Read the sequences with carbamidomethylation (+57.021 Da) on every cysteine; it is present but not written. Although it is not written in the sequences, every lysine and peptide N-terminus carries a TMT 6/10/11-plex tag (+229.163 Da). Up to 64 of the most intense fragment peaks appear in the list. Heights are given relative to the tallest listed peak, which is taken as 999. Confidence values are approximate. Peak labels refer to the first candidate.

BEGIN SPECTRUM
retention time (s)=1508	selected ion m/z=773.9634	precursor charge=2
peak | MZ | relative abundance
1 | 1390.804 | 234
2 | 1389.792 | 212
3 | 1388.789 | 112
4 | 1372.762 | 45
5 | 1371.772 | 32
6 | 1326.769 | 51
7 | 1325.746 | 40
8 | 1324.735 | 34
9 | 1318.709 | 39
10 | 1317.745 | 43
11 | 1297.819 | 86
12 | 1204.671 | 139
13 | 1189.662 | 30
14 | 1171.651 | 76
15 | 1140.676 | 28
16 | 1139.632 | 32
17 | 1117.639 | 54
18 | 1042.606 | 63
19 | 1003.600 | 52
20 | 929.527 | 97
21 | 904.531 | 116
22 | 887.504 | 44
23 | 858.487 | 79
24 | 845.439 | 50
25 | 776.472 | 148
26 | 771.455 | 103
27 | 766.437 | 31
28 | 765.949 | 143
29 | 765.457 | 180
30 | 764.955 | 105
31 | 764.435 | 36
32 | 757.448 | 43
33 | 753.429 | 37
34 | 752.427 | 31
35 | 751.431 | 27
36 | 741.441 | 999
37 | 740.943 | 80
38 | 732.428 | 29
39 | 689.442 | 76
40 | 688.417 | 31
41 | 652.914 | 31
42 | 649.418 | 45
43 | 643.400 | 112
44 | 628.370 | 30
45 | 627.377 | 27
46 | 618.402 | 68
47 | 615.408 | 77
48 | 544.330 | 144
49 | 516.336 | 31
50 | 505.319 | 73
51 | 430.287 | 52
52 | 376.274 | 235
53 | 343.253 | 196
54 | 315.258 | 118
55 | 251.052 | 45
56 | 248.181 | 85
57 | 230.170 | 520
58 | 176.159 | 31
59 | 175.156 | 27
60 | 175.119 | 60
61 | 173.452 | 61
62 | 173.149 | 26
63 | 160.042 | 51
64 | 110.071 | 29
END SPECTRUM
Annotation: 230.170 is whole tag, 376.274 is y_1, 343.253 is b_1, 765.457 is precursor-NH3 2+, 776.472 is y_5, 544.330 is b_3, 1204.671 is y_9, 315.258 is a_1, 904.531 is y_6, 643.400 is b_4, 764.955 is precursor-H2O 2+, 771.455 is b_5, 929.527 is b_7, 858.487 is b_6, 1171.651 is b_9, 689.442 is y_4, 505.319 is y_2, 618.402 is y_3, 1042.606 is b_8, 1117.639 is y_8, 1003.600 is y_7, 430.287 is b_2, 887.504 is y_6-NH3, 516.336 is a_3
Possible sequences: {"LSNVQSALEK": "very high"}
Explained intensity: 48%; Bonds covered: 9 of 9; Measured neutral mass: 1545.912 Da

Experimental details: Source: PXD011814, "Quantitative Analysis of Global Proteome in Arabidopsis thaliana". Organism of origin: Arabidopsis thaliana. Sample details: material: seedling. Proteins were subjected to digestion with trypsin. These are HCD spectra acquired on Q Exactive.